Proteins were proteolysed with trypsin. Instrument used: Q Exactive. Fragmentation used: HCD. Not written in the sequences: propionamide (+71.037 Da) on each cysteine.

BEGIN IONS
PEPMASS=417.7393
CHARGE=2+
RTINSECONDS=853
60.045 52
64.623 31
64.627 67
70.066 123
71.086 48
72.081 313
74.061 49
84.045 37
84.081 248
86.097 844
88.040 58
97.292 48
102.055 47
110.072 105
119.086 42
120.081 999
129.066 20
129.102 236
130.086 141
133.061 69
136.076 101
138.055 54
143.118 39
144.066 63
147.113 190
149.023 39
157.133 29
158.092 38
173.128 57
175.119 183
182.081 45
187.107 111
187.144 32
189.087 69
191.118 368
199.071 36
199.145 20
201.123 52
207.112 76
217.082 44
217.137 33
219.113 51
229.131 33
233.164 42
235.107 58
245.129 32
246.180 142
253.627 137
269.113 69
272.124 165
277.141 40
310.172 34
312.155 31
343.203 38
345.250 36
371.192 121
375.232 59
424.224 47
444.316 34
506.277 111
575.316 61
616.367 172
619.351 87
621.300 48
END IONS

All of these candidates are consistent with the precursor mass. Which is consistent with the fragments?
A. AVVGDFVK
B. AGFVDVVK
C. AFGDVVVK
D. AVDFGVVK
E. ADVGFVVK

Answer: C, AFGDVVVK.

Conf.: 0.99
Peak identities: 72.081 -> V immonium; 84.081 -> K-NH3 immonium; 88.040 -> D immonium; 120.081 -> F immonium; 129.102 -> y1-H2O+; 130.086 -> y1-NH3+; 147.113 -> y1+; 191.118 -> a2+; 219.113 -> b2+; 246.180 -> y2+; 272.124 -> internal GDV; 345.250 -> y3+; 371.192 -> internal GDVV; 444.316 -> y4+; 616.367 -> y6+